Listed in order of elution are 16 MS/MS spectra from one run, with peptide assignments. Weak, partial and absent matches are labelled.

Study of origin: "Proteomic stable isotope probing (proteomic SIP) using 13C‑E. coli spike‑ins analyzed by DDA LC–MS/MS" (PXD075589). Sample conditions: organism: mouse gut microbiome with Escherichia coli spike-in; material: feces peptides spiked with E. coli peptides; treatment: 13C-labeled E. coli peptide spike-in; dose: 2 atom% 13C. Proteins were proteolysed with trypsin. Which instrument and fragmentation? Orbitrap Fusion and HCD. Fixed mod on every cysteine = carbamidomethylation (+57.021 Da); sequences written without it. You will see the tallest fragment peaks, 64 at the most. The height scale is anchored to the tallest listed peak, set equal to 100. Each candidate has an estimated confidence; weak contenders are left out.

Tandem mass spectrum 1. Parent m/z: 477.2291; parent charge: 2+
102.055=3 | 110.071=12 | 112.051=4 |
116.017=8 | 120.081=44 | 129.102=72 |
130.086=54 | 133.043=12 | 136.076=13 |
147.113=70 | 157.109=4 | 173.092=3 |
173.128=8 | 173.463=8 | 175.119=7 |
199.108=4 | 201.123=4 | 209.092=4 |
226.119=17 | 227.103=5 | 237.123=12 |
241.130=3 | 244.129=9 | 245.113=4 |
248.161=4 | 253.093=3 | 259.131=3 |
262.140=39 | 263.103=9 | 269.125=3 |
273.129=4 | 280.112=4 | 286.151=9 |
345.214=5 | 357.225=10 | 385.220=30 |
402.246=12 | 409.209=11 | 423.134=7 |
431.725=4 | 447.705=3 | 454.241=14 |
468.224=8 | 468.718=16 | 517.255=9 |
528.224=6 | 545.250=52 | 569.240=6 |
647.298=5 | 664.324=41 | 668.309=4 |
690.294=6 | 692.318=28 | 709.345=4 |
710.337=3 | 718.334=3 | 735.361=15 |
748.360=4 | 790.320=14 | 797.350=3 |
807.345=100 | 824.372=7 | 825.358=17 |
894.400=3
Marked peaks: {"102.055": "Imm-E", "120.081": "Imm-F", "129.102": "y1-H2O", "130.086": "y1-NH3", "133.043": "Imm-C(cam)", "147.113": "y1", "244.129": "y2-H2O", "245.113": "y2-NH3", "262.140": "y2", "263.103": "internal-FD", "269.125": "b2-NH3", "273.129": "b4++", "286.151": "b2", "357.225": "a3", "385.220": "b3", "409.209": "y3", "423.134": "internal-CFD", "468.224": "prec-H2O++", "468.718": "prec-NH3++", "517.255": "a4", "528.224": "b4-NH3", "545.250": "b4", "569.240": "y4", "664.324": "a5", "668.309": "y5", "692.318": "b5", "790.320": "b6-NH3", "797.350": "y6", "807.345": "b6"}
Leading candidate: REVCFDK, probability 99%
Observed mass: 952.444 Da
Order not fixed by the main ion series: none

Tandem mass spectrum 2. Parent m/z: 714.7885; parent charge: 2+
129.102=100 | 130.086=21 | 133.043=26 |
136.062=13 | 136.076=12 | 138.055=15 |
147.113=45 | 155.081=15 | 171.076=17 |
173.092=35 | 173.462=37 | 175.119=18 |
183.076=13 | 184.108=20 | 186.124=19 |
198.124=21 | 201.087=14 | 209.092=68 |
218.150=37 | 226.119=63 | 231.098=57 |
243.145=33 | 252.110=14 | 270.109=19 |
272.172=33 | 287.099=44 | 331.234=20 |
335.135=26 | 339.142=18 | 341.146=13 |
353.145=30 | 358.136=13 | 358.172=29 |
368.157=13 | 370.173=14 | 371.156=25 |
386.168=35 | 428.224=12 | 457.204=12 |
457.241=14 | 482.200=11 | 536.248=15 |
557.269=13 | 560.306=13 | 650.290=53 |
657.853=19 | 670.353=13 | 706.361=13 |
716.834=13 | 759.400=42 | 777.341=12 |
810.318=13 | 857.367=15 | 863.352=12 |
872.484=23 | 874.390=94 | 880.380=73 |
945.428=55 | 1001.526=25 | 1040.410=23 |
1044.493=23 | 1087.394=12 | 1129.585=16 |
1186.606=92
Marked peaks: {"133.043": "Imm-C(cam)", "173.092": "a2", "183.076": "b2-H2O", "201.087": "b2", "231.098": "y2", "270.109": "b3-H2O", "371.156": "b4-H2O", "482.200": "y4", "650.290": "y6-H2O", "863.352": "y8-NH3", "880.380": "y8", "1040.410": "y9"}
Leading candidate: EASTCPDVSHNPD, probability 90%
Observed mass: 1427.562 Da
Order not fixed by the main ion series: E1-A2, S3-T4, P6-S9, H10-N11, P12-D13

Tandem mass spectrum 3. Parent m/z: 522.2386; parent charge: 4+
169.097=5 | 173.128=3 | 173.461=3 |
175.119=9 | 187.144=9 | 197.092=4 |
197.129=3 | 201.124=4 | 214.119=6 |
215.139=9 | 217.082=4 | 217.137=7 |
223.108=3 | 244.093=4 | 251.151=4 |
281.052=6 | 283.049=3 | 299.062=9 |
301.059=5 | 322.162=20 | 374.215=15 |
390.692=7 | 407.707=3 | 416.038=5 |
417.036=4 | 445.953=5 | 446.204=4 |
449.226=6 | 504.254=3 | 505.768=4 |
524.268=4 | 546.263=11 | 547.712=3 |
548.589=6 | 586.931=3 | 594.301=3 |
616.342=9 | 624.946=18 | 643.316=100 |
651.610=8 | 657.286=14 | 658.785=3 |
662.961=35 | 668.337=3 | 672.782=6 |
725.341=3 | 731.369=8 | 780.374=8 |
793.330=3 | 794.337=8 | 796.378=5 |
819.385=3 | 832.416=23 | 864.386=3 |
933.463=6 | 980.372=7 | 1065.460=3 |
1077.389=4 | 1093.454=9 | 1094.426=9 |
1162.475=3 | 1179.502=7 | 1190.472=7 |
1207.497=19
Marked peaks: {"175.119": "y1", "197.092": "b2-NH3", "214.119": "b2", "244.093": "internal-GDA", "251.151": "internal-LH", "322.162": "y6++", "374.215": "y3", "390.692": "y7++", "504.254": "y9++", "546.263": "y5", "548.589": "y14+++", "586.931": "y15+++", "624.946": "y16+++", "643.316": "y6", "662.961": "y17+++", "780.374": "y7"}
Leading candidate: VNNDDRDSYNLHPGDAQR, probability 99%
Observed mass: 2084.925 Da
Order not fixed by the main ion series: D5-Y9, N10-L11, G14-D15, A16-Q17

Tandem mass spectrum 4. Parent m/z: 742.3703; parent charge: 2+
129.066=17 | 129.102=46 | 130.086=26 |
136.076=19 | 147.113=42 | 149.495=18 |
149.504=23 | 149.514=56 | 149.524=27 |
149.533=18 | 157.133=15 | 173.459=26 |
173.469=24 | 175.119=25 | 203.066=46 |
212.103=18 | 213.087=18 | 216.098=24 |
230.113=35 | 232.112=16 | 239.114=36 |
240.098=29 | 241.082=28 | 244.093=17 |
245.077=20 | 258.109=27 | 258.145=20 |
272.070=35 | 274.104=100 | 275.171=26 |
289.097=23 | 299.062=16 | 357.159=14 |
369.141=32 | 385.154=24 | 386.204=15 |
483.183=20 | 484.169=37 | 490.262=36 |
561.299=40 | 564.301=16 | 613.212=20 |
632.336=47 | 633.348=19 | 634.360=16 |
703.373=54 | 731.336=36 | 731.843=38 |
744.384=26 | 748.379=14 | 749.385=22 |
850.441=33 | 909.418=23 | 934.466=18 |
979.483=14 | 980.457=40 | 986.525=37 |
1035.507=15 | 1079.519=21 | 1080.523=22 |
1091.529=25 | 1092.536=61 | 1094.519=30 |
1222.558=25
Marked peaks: {"129.102": "y1-H2O", "130.086": "y1-NH3", "147.113": "y1", "564.301": "y6", "909.418": "y9", "980.457": "y10", "1079.519": "y11", "1080.523": "y11 iso1"}
Leading candidate: KCIVATEDTGATSK isolated at M+3, probability 80%
Observed mass: 1482.726 Da (M+3 peak)

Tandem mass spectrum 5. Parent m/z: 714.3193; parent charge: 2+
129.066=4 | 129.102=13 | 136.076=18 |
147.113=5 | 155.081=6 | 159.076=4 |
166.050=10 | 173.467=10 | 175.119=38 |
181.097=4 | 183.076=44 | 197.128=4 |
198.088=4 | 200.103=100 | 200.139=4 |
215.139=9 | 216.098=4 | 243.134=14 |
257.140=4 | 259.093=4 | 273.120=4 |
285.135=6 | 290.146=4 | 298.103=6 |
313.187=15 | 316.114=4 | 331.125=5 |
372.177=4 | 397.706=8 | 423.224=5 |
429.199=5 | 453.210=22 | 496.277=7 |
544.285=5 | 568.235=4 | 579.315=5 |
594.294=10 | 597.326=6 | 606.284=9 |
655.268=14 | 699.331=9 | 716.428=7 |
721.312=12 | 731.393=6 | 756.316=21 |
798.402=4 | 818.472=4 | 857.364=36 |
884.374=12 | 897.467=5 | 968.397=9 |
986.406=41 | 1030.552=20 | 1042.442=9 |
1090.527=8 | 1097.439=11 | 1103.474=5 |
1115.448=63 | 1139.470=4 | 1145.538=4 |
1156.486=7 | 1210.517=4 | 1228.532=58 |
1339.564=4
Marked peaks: {"136.076": "Imm-Y", "175.119": "y1", "183.076": "b2-NH3", "200.103": "b2", "215.139": "internal-IE-CO", "243.134": "internal-IE", "259.093": "internal-EQ(deam)", "273.120": "y2-NH3", "290.146": "y2", "313.187": "b3", "372.177": "internal-IEQ(deam)", "453.210": "y3", "568.235": "y4", "655.268": "y5", "756.316": "y6", "857.364": "y7", "968.397": "y8-H2O", "986.406": "y8", "1097.439": "y9-H2O", "1115.448": "y9", "1210.517": "y10-H2O", "1228.532": "y10", "1339.564": "y11-NH3"}
Leading candidate: AQIEQ(deam)TTSDYDR, probability 99%
Observed mass: 1426.624 Da
Order not fixed by the main ion series: A1-Q2

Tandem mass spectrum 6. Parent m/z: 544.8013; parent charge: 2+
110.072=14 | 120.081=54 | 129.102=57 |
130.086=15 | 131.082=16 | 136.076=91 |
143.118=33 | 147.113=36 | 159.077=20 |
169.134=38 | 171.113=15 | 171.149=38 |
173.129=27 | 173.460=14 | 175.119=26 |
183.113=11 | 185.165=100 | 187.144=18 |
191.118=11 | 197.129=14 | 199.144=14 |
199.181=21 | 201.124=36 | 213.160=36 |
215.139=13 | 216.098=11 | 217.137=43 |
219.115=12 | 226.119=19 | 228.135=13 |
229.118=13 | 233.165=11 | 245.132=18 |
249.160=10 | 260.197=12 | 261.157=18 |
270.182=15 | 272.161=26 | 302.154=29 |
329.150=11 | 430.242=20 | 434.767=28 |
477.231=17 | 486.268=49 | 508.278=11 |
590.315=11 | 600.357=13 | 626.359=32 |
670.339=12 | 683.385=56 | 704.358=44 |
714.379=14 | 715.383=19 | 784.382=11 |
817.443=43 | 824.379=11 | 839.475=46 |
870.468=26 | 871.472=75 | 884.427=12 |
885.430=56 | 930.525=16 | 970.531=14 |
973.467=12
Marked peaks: {"129.102": "y1-H2O", "130.086": "y1-NH3", "131.082": "a2", "147.113": "y1", "159.077": "b2", "272.161": "b3", "477.231": "y5", "590.315": "y6", "704.358": "y7", "817.443": "y8", "930.525": "y9"}
Leading candidate: SAIINITGGDK, probability 90%
Observed mass: 1087.588 Da
Order not fixed by the main ion series: S1-A2, T7-D10

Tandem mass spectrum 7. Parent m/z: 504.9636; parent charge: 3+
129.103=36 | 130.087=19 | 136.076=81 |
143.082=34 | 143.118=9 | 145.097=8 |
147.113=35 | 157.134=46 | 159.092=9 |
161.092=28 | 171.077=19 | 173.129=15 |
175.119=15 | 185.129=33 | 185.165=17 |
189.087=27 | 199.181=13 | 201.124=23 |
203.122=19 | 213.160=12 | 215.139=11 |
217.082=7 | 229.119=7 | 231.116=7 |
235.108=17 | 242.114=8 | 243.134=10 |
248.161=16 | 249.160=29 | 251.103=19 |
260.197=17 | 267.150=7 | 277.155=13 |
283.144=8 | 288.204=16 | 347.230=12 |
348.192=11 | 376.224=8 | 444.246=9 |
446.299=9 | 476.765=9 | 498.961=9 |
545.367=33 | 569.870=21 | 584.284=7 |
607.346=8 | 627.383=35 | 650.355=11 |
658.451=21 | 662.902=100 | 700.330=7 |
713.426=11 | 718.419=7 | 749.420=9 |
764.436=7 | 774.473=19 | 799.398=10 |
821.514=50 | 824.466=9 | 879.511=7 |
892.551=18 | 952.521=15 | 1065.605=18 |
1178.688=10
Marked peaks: {"129.103": "y1-H2O", "130.087": "y1-NH3", "147.113": "y1", "161.092": "a2", "171.077": "b2-H2O", "189.087": "b2", "242.114": "b3-H2O", "260.197": "y2", "498.961": "prec-H2O+++", "569.870": "y10++", "627.383": "y11++", "662.902": "y12++", "713.426": "y13++"}
Leading candidate: STADTVRPALQLIK, probability 90%
Observed mass: 1511.869 Da
Order not fixed by the main ion series: T5-L12

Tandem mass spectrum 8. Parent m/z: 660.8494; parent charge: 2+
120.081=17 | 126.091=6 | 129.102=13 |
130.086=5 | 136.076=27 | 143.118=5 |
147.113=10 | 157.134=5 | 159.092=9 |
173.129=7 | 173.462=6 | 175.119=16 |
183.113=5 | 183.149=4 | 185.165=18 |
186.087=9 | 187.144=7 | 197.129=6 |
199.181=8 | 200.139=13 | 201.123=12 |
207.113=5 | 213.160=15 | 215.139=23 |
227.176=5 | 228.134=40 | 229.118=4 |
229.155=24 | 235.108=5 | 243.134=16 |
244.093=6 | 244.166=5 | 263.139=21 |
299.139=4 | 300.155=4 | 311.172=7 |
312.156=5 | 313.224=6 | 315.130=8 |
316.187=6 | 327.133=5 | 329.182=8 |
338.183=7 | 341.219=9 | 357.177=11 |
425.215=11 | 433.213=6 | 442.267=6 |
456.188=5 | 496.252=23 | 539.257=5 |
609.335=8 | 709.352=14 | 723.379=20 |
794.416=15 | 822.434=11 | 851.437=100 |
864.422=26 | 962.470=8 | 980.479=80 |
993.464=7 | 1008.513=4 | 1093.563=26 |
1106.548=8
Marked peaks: {"136.076": "Imm-Y", "175.119": "y1", "185.165": "a2", "213.160": "b2", "338.183": "y2", "539.257": "y4", "864.422": "y7", "993.464": "y8", "1106.548": "y9"}
Leading candidate: LVIEPLDSNYR isolated at M+2, probability 75%
Observed mass: 1319.684 Da (M+2 peak)

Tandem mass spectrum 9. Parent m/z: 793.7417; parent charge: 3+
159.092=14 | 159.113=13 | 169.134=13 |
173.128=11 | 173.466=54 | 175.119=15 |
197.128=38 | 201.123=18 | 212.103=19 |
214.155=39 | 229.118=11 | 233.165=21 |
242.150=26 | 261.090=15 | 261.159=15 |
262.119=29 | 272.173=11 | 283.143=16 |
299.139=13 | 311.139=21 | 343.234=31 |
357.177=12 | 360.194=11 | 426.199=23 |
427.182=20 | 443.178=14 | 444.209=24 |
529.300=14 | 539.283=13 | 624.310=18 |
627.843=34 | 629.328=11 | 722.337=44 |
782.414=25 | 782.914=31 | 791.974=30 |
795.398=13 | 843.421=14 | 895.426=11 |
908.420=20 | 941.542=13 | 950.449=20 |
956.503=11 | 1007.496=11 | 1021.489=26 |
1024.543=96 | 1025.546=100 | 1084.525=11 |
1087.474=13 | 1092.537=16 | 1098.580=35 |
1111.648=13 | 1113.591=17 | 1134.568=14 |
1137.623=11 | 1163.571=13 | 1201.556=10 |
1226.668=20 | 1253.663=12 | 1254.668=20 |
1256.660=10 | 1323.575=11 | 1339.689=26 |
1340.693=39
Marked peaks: {"722.337": "y6", "950.449": "y8", "1021.489": "y9", "1134.568": "y10", "1340.693": "b13-NH3"}
Leading candidate: TKDVITSQLNGSLADIPADEYK isolated at M+1, probability 60%
Observed mass: 2378.203 Da (M+1 peak)

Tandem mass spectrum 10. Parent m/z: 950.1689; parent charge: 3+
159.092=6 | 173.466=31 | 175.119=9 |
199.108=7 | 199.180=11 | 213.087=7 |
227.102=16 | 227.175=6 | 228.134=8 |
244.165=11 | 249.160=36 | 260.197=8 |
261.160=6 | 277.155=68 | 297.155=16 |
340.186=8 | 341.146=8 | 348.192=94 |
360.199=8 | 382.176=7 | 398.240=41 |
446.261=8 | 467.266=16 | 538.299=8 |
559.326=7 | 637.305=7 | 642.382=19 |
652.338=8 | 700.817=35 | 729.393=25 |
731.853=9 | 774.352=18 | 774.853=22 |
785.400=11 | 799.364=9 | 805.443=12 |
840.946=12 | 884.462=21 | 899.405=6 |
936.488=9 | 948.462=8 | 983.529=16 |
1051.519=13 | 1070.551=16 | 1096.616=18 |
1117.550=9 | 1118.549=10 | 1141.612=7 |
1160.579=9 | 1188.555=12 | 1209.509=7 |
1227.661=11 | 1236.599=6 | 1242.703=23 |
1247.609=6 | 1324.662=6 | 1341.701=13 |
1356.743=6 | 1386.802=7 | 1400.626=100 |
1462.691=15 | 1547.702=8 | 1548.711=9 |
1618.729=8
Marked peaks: {"175.119": "y1", "249.160": "a2", "277.155": "b2", "360.199": "y3", "637.305": "y5", "731.853": "y13++", "936.488": "y8", "1051.519": "y9", "1236.599": "y11", "1462.691": "y13"}
Leading candidate: IYSGLIAKPVEITPENADSVLNYGQR isolated at M+1, probability 90%
Observed mass: 2847.485 Da (M+1 peak)
Order not fixed by the main ion series: I1-Y2, S3-T13, P14-E15, N16-A17, S19-L21, N22-Y23, G24-Q25

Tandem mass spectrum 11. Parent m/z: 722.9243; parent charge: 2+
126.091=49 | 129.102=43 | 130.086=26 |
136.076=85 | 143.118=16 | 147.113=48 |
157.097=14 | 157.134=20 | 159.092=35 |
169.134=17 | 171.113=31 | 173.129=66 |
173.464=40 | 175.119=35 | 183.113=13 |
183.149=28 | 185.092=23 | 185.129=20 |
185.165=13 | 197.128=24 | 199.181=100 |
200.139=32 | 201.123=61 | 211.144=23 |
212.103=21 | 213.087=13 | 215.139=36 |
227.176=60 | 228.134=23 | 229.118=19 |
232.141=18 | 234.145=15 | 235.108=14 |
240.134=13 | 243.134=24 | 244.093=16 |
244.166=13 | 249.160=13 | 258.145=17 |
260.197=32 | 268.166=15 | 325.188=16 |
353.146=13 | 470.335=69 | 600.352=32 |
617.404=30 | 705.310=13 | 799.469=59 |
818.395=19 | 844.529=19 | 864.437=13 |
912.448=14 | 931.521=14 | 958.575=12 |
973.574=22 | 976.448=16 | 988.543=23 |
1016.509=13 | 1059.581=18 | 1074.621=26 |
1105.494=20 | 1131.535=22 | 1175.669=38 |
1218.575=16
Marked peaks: {"129.102": "y1-H2O", "130.086": "y1-NH3", "143.118": "a2", "147.113": "y1", "171.113": "b2", "240.134": "internal-GVT-H2O", "258.145": "internal-GVT", "260.197": "y2", "470.335": "y4", "617.404": "y5", "844.529": "y7", "973.574": "y8", "1074.621": "y9", "1175.669": "y10"}
Leading candidate: IGVTTENIFPIIK, probability 99%
Observed mass: 1443.834 Da
Order not fixed by the main ion series: I1-G2, N7-I8, P10-I11

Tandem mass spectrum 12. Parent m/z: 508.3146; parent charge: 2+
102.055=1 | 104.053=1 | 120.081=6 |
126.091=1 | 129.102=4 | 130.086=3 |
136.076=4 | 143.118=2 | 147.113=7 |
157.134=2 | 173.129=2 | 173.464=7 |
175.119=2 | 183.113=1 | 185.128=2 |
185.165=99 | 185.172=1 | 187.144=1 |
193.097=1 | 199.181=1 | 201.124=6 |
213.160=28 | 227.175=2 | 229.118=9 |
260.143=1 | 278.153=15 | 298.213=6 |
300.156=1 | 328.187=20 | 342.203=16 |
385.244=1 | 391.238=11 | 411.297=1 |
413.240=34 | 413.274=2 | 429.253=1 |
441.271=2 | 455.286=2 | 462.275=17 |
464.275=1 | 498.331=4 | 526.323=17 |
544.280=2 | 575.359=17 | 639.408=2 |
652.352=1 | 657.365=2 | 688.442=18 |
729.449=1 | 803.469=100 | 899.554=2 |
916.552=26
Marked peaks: {"104.053": "Imm-M", "129.102": "y1-H2O", "130.086": "y1-NH3", "147.113": "y1", "157.134": "internal-IA-CO", "185.128": "internal-IA", "185.165": "a2", "199.181": "internal-LI-CO", "201.124": "internal-LD-CO", "213.160": "b2", "227.175": "internal-LI", "229.118": "internal-LD", "260.143": "y2-H2O", "278.153": "y2", "298.213": "internal-LIA", "328.187": "b3", "342.203": "internal-LDL", "391.238": "y3", "411.297": "internal-LIAL", "413.240": "internal-DLIA", "413.274": "a4", "429.253": "internal-IALM", "441.271": "b4", "455.286": "internal-LDLI", "462.275": "y4", "575.359": "y5", "688.442": "y6", "803.469": "y7", "916.552": "y8"}
Leading candidate: VLDLIALMK, probability 75%
Observed mass: 1014.615 Da

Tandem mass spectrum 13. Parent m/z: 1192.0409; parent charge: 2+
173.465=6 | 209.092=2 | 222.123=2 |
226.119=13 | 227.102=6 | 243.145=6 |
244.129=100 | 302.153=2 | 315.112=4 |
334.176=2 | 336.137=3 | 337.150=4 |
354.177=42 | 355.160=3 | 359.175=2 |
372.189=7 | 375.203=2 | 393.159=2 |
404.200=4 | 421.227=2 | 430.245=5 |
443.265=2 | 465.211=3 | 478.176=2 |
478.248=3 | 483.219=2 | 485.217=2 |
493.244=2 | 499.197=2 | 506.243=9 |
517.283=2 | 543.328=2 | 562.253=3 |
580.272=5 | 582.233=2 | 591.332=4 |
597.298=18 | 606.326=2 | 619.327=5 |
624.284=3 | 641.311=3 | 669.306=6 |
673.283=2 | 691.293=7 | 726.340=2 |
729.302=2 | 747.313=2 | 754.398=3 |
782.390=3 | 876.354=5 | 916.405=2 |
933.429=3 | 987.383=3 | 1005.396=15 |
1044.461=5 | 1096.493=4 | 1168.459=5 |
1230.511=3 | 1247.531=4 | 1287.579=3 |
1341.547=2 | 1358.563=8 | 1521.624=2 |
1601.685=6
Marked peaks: {"226.119": "y2-H2O", "227.102": "y2-NH3", "244.129": "y2", "302.153": "internal-GMI", "315.112": "internal-PGC", "336.137": "internal-FGM", "354.177": "y3-H2O", "355.160": "y3-NH3", "372.189": "y3", "375.203": "b4", "478.176": "internal-YPGC", "478.248": "a5", "483.219": "y4-NH3", "499.197": "internal-PGCPS", "506.243": "b5", "562.253": "internal-PSTFE", "580.272": "y5-NH3", "591.332": "a6", "597.298": "y5", "619.327": "b6", "691.293": "internal-PSTFEE", "726.340": "y6", "754.398": "a7", "782.390": "b7", "1096.493": "b10", "1287.579": "y11", "1601.685": "y14"}
Leading candidate: GIFGMIYPGCPSTFEEPQQPQ, probability 90%
Observed mass: 2382.067 Da
Order not fixed by the main ion series: G1-G4, P8-C10, P11-E15, P17-Q18, P20-Q21

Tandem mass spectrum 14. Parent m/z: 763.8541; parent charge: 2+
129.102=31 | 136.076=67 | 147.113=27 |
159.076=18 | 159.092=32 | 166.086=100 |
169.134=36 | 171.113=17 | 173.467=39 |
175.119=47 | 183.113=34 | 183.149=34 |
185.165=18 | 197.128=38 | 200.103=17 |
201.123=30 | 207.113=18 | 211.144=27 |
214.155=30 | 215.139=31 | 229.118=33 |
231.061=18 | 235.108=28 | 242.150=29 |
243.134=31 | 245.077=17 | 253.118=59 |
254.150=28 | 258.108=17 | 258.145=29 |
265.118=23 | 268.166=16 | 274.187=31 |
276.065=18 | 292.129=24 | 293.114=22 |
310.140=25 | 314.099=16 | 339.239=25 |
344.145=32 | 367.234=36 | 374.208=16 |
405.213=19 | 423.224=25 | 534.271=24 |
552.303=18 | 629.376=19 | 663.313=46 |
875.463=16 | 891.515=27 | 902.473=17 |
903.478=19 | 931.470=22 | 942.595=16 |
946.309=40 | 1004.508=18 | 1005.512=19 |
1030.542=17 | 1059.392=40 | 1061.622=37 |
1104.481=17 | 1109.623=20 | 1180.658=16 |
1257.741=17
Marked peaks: {"136.076": "Imm-Y", "166.086": "y1", "235.108": "y2-H2O", "253.118": "y2", "258.145": "internal-IGS", "265.118": "a2", "268.166": "internal-PLG", "292.129": "y3-H2O", "293.114": "b2", "310.140": "y3", "367.234": "internal-PLGV", "405.213": "y4-H2O", "423.224": "y4", "1104.481": "b10"}
Leading candidate: YEEDNSPLGVIGSF, probability 85%
Observed mass: 1525.694 Da
Order not fixed by the main ion series: Y1-E2, E3-V10

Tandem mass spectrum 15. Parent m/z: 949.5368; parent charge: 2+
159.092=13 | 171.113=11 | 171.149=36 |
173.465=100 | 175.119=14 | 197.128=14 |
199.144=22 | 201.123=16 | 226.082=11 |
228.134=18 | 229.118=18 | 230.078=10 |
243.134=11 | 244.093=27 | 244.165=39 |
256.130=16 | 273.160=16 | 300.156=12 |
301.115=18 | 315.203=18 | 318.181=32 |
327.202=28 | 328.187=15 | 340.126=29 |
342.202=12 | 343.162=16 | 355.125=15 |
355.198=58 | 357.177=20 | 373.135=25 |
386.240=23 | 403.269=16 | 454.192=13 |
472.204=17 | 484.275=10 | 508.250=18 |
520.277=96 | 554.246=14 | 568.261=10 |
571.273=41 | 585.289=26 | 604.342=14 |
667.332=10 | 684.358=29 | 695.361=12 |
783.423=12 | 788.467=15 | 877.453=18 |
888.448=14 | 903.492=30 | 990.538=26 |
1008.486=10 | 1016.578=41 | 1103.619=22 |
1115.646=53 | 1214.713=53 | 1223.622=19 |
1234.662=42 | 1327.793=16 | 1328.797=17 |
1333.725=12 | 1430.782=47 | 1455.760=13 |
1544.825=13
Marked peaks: nothing assigned
Leading candidate: no confident match
Observed mass: 1897.059 Da

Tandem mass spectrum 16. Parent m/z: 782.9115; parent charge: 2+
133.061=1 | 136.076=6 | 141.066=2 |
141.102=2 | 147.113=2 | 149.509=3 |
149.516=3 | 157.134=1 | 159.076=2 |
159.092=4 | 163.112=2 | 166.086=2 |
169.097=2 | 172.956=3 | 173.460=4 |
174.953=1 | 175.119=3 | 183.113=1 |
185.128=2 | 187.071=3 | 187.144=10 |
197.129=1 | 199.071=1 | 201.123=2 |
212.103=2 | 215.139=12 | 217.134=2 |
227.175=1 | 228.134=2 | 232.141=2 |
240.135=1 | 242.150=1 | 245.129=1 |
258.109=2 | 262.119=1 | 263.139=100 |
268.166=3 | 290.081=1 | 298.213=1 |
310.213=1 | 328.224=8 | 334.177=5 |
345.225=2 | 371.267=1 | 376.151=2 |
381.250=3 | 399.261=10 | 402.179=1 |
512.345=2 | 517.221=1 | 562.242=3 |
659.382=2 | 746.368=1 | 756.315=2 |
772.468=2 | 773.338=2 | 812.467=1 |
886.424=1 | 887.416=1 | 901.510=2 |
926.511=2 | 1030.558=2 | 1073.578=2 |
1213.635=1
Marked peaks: {"141.066": "internal-GT-H2O", "141.102": "internal-AP-CO", "157.134": "internal-LA-CO", "159.076": "internal-GT", "159.092": "Imm-W", "166.086": "y1", "169.097": "internal-AP", "185.128": "internal-LA", "187.144": "a2", "197.129": "b2-H2O", "215.139": "b2", "227.175": "internal-LL", "228.134": "internal-IGG", "242.150": "internal-AIG", "245.129": "y2-H2O", "262.119": "internal-NF", "263.139": "y2", "298.213": "internal-LLA", "310.213": "b3-H2O", "328.224": "b3", "334.177": "y3", "371.267": "a4", "381.250": "b4-H2O", "399.261": "b4", "512.345": "b5", "812.467": "b8", "926.511": "b9", "1073.578": "b10", "1213.635": "b12-H2O"}
Leading candidate: TLLAIGGWNFGTAPF, probability 99%
Observed mass: 1563.808 Da
Order not fixed by the main ion series: T1-L2, G6-W8, G11-T12